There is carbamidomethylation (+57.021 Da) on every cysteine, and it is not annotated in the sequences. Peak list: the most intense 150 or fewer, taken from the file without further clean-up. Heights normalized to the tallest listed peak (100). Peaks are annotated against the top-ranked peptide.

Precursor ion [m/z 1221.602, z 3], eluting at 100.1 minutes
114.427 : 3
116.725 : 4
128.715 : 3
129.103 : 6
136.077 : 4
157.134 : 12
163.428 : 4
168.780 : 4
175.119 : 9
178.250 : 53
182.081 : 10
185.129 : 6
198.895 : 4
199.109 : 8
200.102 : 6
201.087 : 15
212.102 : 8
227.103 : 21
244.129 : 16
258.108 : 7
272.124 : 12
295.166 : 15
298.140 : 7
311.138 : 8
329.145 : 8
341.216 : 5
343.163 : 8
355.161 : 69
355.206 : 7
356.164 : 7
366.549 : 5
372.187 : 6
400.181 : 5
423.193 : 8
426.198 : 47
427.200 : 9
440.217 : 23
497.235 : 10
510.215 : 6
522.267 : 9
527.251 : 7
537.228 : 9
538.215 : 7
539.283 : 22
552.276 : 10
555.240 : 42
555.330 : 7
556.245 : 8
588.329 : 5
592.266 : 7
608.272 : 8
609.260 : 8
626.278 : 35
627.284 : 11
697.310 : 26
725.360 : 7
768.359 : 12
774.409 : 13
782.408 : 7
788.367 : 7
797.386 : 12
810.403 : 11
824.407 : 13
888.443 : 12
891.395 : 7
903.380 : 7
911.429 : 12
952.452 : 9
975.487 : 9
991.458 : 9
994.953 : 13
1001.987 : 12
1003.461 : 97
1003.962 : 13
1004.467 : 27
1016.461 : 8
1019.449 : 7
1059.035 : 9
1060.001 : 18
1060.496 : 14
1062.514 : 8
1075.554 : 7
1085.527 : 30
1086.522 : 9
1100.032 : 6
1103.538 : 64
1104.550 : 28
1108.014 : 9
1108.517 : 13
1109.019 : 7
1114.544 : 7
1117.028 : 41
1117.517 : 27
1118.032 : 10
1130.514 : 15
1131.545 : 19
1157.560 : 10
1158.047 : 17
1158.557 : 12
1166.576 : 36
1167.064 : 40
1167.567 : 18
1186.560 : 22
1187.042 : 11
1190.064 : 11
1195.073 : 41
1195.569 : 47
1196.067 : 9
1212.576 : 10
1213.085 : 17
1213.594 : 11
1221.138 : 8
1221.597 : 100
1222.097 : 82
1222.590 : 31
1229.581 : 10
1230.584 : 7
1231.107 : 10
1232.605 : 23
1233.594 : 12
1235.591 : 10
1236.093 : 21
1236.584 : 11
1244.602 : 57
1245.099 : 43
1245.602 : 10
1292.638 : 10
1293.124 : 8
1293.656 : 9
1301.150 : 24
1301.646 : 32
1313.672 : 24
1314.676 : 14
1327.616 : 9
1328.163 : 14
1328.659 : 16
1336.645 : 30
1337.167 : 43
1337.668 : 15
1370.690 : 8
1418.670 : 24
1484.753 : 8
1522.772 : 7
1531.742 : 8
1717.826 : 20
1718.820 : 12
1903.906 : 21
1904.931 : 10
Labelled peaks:
y1 +Y 182.08
y2 +L 295.17
y9 991.46
y10 +A 1062.51
b5 588.33
b6 +W 774.41
b7 +N 888.44
b8 +S 975.49
b9 +Q 1103.54
b9²⁺ 552.28
b11 +PL 1313.67
b12 +G 1370.69
b13 +N 1484.75
b14²⁺ +Y 824.41
b17²⁺ +DQD 1003.46
b18²⁺ +L 1060.00
b19²⁺ +N 1117.03
b20²⁺ +V 1166.58
b21²⁺ +G 1195.07
b22²⁺ +V 1244.60
b23²⁺ +I 1301.15
b24²⁺ +A 1336.65
b9-H2O 1085.53
b17-NH3²⁺ 994.95
b19-H2O²⁺ 1108.01
b19-NH3²⁺ 1108.52
b20-H2O²⁺ 1157.56
b20-NH3²⁺ 1158.05
b21-NH3²⁺ 1186.56
b22-H2O²⁺ 1235.59
b22-NH3²⁺ 1236.09
b23-NH3²⁺ 1292.64
b24-NH3²⁺ 1328.16
precursor³⁺ 1221.60
int. IA-CO 157.13
int. IA 185.13
int. PE-CO 199.11
int. QA 200.10
int. AE 201.09
int. PE 227.10
int. EQ 258.11
int. AEA 272.12
int. APE 298.14
int. EQA-H2O 311.14
int. EQA 329.15
int. DLN 343.16
int. PEQ 355.16
int. QAEA 400.18
int. APEQ 426.20
int. PEQAE 555.24
int. PEQAEA 626.28
imm(Y) 136.08
int. PEQ iso1 356.16
int. APEQ iso1 427.20
int. PEQAE iso1 556.25
int. PEQAEA iso1 627.28
b17²⁺ iso1 1003.96
b17²⁺ iso2 1004.47
b18²⁺ iso1 1060.50
b9-H2O iso1 1086.52
b9 iso1 1104.55
b19-NH3²⁺ iso1 1109.02
b20-NH3²⁺ iso1 1158.56
b21²⁺ iso1 1195.57
b21²⁺ iso2 1196.07
b22-NH3²⁺ iso1 1236.58
b22²⁺ iso1 1245.10
b22²⁺ iso2 1245.60
b23²⁺ iso1 1301.65
b11 iso1 1314.68
b24-NH3²⁺ iso1 1328.66
Best match: LVHTHWNSQPLGNYDQDLNVGVIAPEQAEAALY
Reliability: near certain
Formula: C164H244N44O52
Calculated mass: 3661.7801 Da
Share of listed intensity explained: 59%
Bond coverage: 19 of 32
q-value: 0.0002
Protein match: Xylose isomerase (Moth_2026, Q2RGW7)
Residues: 263-295
Organism: Moorella thermoacetica
Measured neutral mass: 3661.784 Da
Specificity: one end was not made by the enzyme
Order not fixed by the main ion series: L1-H5, P10-L11, D15-D17, P25-A31

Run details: Sample organism: Moorella thermoacetica ATCC 39073. Conditions of this sample: strain: ATCC 39073. Proteins were cut into peptides with trypsin. Which instrument and fragmentation? Orbitrap Fusion Lumos and HCD.